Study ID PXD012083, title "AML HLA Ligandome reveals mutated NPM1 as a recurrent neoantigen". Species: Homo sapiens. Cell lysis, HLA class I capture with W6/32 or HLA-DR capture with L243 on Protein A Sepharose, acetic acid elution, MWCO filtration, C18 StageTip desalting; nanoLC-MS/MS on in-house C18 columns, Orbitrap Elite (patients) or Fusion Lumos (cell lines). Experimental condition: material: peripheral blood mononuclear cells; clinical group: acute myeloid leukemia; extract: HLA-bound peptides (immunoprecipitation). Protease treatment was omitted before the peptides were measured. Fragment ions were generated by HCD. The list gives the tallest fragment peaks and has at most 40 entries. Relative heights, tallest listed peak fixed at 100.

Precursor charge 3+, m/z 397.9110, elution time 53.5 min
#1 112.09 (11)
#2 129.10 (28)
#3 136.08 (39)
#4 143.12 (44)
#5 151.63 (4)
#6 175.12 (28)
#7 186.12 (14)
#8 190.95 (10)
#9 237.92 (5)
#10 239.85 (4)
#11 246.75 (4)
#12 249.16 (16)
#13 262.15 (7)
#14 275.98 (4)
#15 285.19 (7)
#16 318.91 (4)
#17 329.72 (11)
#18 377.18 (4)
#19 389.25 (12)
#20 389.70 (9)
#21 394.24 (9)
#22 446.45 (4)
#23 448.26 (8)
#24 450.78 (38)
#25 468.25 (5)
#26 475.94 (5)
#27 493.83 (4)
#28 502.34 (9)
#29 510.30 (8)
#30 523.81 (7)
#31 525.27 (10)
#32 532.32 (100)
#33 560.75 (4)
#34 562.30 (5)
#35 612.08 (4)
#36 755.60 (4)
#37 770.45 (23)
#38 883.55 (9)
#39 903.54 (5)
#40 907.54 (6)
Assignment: KYIERIITR
Reliability: 0.99
Backbone bonds with an ion: 7 of 8 | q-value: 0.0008 | Observed mass: 1190.711 Da | Order not fixed by the main ion series: I7-T8
Peak labels:
175.12	y1
389.25	y3
502.34	y4
329.72	y5^2+
394.24	y6^2+
450.78	y7^2+
532.32	y8^2+
186.12	y3-18^2+
770.45	y6-17
562.30	int. YIER
112.09	immonium R-17
136.08	immonium Y